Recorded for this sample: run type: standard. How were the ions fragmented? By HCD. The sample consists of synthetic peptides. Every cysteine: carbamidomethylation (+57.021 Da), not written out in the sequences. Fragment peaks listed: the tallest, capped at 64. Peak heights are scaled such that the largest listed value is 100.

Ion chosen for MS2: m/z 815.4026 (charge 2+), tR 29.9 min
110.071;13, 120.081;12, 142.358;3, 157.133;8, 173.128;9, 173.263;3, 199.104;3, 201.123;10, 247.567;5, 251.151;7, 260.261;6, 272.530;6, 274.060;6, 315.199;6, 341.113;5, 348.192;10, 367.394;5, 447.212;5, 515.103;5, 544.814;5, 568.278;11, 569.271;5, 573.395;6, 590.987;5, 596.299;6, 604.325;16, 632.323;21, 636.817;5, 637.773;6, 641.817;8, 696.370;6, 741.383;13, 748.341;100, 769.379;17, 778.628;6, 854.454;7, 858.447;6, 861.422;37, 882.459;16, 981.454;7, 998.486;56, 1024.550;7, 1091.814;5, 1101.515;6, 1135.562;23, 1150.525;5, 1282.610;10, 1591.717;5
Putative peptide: SLFFHHIPSTCQR
How sure: 0.99
PTMs: only the fixed ones; Molecular formula: C73H108N22O19S; Monoisotopic mass: 1628.7882 Da; Explained intensity: 72%; Bond coverage: 6 of 12; Observed mass: 1628.791 Da; Stretches of unproven order: S1-L2, P8-R13
Fragment matches:
110.071;13 <Imm-H>, 120.081;12 <Imm-F>, 142.358;3 <?>, 157.133;8 <?>, 173.128;9 <a(2)>, 173.263;3 <?>, 199.104;3 <?>, 201.123;10 <b(2)>, 247.567;5 <?>, 251.151;7 <internal-HI>, 260.261;6 <?>, 272.530;6 <?>, 274.060;6 <?>, 315.199;6 <?>, 341.113;5 <?>, 348.192;10 <b(3)>, 367.394;5 <?>, 447.212;5 <?>, 515.103;5 <?>, 544.814;5 <?>, 568.278;11 <y(9)(2+)>, 569.271;5 <?>, 573.395;6 <?>, 590.987;5 <?>, 596.299;6 <?>, 604.325;16 <a(5)>, 632.323;21 <b(5)>, 636.817;5 <?>, 637.773;6 <?>, 641.817;8 <y(10)(2+)>, 696.370;6 <?>, 741.383;13 <a(6)>, 748.341;100 <y(6)>, 769.379;17 <b(6)>, 778.628;6 <?>, 854.454;7 <?>, 858.447;6 <?>, 861.422;37 <y(7)>, 882.459;16 <b(7)>, 981.454;7 <y(8)-NH3>, 998.486;56 <y(8)>, 1024.550;7 <?>, 1091.814;5 <?>, 1101.515;6 <?>, 1135.562;23 <y(9)>, 1150.525;5 <?>, 1282.610;10 <y(10)>, 1591.717;5 <?>